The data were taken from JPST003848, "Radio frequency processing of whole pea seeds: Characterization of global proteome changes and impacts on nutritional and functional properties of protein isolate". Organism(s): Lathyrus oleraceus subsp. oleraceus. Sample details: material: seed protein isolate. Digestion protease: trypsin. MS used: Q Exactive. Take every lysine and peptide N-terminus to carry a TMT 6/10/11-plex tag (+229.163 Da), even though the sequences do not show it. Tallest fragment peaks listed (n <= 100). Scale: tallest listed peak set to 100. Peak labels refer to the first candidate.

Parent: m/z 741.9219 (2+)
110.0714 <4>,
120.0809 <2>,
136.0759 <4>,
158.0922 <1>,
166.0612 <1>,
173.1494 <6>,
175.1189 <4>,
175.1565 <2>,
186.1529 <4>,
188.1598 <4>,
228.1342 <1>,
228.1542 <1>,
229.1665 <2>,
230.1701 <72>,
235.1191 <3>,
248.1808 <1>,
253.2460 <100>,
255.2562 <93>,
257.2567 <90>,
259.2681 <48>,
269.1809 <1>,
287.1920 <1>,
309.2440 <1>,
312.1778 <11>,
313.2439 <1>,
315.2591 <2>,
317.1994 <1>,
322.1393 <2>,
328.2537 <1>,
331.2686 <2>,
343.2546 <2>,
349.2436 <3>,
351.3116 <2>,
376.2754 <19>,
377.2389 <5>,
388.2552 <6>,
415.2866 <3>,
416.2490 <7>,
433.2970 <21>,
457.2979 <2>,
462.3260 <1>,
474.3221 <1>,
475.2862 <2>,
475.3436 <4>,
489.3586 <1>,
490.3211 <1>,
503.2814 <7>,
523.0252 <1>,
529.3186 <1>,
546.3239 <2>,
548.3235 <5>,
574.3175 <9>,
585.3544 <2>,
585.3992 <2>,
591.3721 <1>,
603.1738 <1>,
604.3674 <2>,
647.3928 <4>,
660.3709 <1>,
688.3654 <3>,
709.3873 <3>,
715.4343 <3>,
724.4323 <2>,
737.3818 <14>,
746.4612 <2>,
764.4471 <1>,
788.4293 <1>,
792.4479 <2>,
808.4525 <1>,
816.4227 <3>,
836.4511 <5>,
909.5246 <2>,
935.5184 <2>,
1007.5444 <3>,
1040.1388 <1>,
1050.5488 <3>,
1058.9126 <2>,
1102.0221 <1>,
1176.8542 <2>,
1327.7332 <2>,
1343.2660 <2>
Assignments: 136.0759 Imm-Y, 230.1701 intact tag, 376.2754 y1, 388.2552 a1, 415.2866 y2-H2O, 416.2490 b1, 433.2970 y2, 475.2862 a2, 503.2814 b2, 546.3239 a3, 548.3235 y3, 574.3175 b3, 647.3928 y4, 709.3873 a4, 737.3818 b4, 746.4612 y5, 808.4525 a5, 836.4511 b5, 909.5246 y6, 935.5184 b6, 1050.5488 b7
Rank 1: WSAYVVDGK [99%]
Modifications: only the fixed ones
Precursor error: +0.6 ppm
Share of listed intensity explained: 30%
Backbone bonds with an ion: 8 of 8
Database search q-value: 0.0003
Stretches of unproven order: none